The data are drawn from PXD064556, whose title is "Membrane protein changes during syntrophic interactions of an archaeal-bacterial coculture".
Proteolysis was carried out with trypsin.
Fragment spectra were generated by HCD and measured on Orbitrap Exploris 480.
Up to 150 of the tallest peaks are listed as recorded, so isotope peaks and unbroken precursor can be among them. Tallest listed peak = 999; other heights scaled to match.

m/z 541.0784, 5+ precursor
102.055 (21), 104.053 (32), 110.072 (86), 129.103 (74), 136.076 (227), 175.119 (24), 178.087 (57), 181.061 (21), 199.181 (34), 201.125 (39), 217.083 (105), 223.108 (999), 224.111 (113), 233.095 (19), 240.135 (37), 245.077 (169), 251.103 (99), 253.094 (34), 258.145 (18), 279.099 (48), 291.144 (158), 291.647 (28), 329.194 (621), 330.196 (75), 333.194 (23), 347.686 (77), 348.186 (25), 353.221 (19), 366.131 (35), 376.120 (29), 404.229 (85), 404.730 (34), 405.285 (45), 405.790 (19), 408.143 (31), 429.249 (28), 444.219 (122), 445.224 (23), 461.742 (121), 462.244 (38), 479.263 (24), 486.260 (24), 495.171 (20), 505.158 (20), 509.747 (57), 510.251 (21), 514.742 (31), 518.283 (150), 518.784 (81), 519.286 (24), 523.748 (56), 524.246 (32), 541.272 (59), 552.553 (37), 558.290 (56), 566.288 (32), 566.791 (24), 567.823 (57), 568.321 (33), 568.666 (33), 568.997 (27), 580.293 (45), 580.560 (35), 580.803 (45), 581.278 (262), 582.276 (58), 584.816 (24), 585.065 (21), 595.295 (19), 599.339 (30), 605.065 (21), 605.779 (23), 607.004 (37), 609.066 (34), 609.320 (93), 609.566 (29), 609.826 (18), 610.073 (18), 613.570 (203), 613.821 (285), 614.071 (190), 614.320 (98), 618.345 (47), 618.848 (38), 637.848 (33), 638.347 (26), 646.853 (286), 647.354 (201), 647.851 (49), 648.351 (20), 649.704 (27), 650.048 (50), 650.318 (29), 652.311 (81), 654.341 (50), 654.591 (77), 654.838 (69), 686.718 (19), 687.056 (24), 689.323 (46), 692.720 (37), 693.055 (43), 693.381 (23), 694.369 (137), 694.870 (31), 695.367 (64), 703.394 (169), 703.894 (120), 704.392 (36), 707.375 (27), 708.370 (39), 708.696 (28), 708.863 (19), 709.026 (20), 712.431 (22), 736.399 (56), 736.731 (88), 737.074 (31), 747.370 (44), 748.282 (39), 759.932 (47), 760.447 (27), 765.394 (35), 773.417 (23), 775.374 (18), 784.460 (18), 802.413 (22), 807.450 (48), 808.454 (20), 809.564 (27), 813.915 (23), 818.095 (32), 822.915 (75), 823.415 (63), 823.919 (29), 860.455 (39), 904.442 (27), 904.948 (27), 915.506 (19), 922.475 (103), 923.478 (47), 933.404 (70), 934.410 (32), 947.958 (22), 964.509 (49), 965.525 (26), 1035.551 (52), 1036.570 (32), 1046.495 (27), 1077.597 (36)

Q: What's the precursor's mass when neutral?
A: From (m/z − 1.00728) × 5 we get 2700.356 Da.

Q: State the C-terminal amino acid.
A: R = arginine.

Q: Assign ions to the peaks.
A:
y_1 +R: 175.119
y_3 +PG: 329.194
y_4 +D: 444.219
y_5 +H: 581.278
y_5++: 291.144
y_6 +L: 694.369
y_6++: 347.686
y_7 +I: 807.450
y_7++: 404.229
y_8 +D: 922.475
y_8++: 461.742
y_9 +I: 1035.551
y_9++: 518.283
y_10++ +V: 567.823
y_11++ +T: 618.345
y_12++ +G: 646.853
y_13++ +L: 703.394
y_14++ +I: 759.932
y_16+++ +GK: 568.666
y_17+++ +D: 607.004
y_18+++ +K: 649.704
y_19+++ +E: 692.720
y_20+++ +M: 736.399
b_2 +SY: 251.103
b_3 +D: 366.131
b_4 +E: 495.171
b_17++: 947.958
y_12-H2O++: 637.848
b_2-H2O: 233.095
b_14-H2O++: 775.374
a_2: 223.108
int(TV): 201.125
int(DE-CO): 217.083
int(EK-H2O): 240.135
int(DE): 245.077
int(HD): 253.094
int(EK): 258.145
int(YD): 279.099
int(DEM): 376.120
int(YDE): 408.143
int(KDGK): 429.249
int(DILH): 479.263
int(DEME): 505.158
Imm-E: 102.055
Imm-M: 104.053
Imm-H: 110.072
Imm-Y: 136.076
a_2 isotope: 224.111
y_5++ isotope: 291.647
y_3 isotope: 330.196
y_6++ isotope: 348.186
y_7++ isotope: 404.730
y_4 isotope: 445.224
y_8++ isotope: 462.244
y_9++ isotope: 518.784
y_9++ 2nd isotope: 519.286
y_10++ isotope: 568.321
y_16+++ isotope: 568.997
y_11++ isotope: 618.848
y_12-H2O++ isotope: 638.347
y_12++ isotope: 647.354
y_12++ 2nd isotope: 647.851
y_12++ 3rd isotope: 648.351
y_19+++ isotope: 693.055
y_6 isotope: 695.367
y_13++ isotope: 703.894
y_13++ 2nd isotope: 704.392
y_20+++ isotope: 736.731
y_7 isotope: 808.454
y_8 isotope: 923.478

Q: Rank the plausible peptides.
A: SYDEMEKDGKILGTVIDILHDPGR (99%)

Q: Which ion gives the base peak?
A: The peak at m/z 223.108 is assigned to a_2, which represents the first 2 residues (SY), charge 1+, minus CO.

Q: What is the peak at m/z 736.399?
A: m/z 736.399: y_20+++, the last 20 residues (MEKDGKILGTVIDILHDPGR), charge 3+.

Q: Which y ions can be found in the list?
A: y1, y3, y4, y5, y6, y7, y8, y9, y10, y11, y12, y13, y14, y16, y17, y18, y19 and y20.

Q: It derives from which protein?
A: Large ribosomal subunit protein uL2 (rpl2, Q6LX08, Methanococcus maripaludis), residues 32 to 55.